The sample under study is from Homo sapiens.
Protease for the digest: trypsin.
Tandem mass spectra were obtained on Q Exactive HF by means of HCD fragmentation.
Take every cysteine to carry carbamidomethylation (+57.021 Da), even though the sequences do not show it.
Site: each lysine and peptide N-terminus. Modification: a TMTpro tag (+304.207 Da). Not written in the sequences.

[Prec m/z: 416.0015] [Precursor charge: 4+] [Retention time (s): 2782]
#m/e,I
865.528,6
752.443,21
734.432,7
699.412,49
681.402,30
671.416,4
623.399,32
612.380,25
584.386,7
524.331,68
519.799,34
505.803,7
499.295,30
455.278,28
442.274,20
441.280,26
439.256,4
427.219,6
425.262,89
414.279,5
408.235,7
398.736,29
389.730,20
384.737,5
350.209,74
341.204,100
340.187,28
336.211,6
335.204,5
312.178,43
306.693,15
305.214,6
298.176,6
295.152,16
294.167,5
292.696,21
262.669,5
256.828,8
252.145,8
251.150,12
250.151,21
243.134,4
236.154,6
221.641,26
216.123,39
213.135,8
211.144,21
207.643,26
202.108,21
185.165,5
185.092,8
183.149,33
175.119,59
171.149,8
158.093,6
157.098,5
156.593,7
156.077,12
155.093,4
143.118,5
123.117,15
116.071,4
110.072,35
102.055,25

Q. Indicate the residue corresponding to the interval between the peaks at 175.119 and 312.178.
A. The residue mass of histidine (H) is 137.059, which matches the gap of 137.059.

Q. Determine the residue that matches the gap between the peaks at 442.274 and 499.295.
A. The spacing of 57.021 matches glycine (G), whose residue mass is 57.021.

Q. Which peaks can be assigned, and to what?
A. 175.12: y1, 312.18: y2, 156.59: y2++, 425.26: y3, 213.14: y3++, 524.33: y4, 262.67: y4++, 623.40: y5, 752.44: y6, 865.53: y7, 442.27: b1, 221.64: b1++, 499.30: b2, 250.15: b2++, 612.38: b3, 306.69: b3++, 699.41: b4, 350.21: b4++, 398.74: b5++, 455.28: b6++, 519.80: b7++, 158.09: y1-NH3, 294.17: y2-H2O, 295.15: y2-NH3, 408.24: y3-NH3, 734.43: y6-H2O, 681.40: b4-H2O, 341.20: b4-H2O++, 389.73: b5-H2O++, 414.28: a1, 584.39: a3, 671.42: a4, 157.10: int SP-CO, 183.15: int PL-CO, 185.09: int SP, 211.14: int PL, 243.13: int LE, 251.15: int LH, 298.18: int LSP, 340.19: int PLE, 427.22: int SPLE, 439.26: int PLEV, 102.06: E immonium, 110.07: H immonium, 305.21: whole tag

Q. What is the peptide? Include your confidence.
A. HGLSPLEVVLHR
Certainty: 99%

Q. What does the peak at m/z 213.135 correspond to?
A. Identity of m/z 213.135: y3++ - the last 3 residues (LHR), charge 2+.

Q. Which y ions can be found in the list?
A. y1, y2, y3, y4, y5, y6 and y7.

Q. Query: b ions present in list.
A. b1, b2, b3, b4, b5, b6 and b7.

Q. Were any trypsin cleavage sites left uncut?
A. No missed sites.